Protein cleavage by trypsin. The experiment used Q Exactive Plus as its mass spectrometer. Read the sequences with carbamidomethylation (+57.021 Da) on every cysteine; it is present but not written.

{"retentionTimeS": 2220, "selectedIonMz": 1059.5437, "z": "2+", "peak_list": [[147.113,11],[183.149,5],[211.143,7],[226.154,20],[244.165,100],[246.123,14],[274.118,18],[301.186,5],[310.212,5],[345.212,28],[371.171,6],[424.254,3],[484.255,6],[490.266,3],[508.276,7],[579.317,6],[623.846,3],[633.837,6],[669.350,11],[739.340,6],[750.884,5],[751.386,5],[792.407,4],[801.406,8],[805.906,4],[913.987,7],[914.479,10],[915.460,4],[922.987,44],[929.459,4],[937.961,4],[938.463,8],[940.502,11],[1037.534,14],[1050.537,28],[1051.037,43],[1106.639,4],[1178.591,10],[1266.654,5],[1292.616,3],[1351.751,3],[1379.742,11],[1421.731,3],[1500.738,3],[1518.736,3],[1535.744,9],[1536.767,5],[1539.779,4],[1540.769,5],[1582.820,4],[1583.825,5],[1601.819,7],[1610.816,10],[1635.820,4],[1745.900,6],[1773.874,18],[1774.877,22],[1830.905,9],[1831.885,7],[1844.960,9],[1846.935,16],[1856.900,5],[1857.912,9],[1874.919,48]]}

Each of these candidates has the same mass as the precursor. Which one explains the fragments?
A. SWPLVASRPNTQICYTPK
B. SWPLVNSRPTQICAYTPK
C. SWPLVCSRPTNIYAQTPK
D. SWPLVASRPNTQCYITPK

Option B.

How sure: high, 99%
Peak assignments: 244.165 is y2 | 1874.919 is b16 | 922.987 is y16^2 | 1051.037 is p-NH3^2 | 1050.537 is p-H2O^2 | 345.212 is y3 | 1774.877 is b15+i | 226.154 is y2-H2O | 1773.874 is b15 | 274.118 is b2 | 1846.935 is a16 | 246.123 is a2 | 1037.534 is b9 | 147.113 is y1 | 1379.742 is b12 | 940.502 is b8 | 914.479 is y16-NH3^2 | 1610.816 is b14 | 1178.591 is y10 | 1535.744 is y13 | 1857.912 is b16-NH3 | 1844.960 is y16 | 938.463 is b16^2+i | 211.143 is int. PL | 913.987 is y16-H2O^2 | 508.276 is y4 | 484.255 is b4 | 579.317 is y5 | 739.340 is y6 | 633.837 is b11^2 | 371.171 is b3 | 1266.654 is b11 | 1540.769 is b13+i | 1583.825 is a14+i | 1856.900 is b16-H2O | 183.149 is int. PL-CO | 310.212 is int. PLV | 805.906 is b14^2 | 1582.820 is a14 | 1539.779 is b13 | 929.459 is b16-NH3^2 | 937.961 is b16^2 | 424.254 is int. PLVN | 1351.751 is a12 | 490.266 is y4-H2O | 1421.731 is y12 | 1518.736 is y13-NH3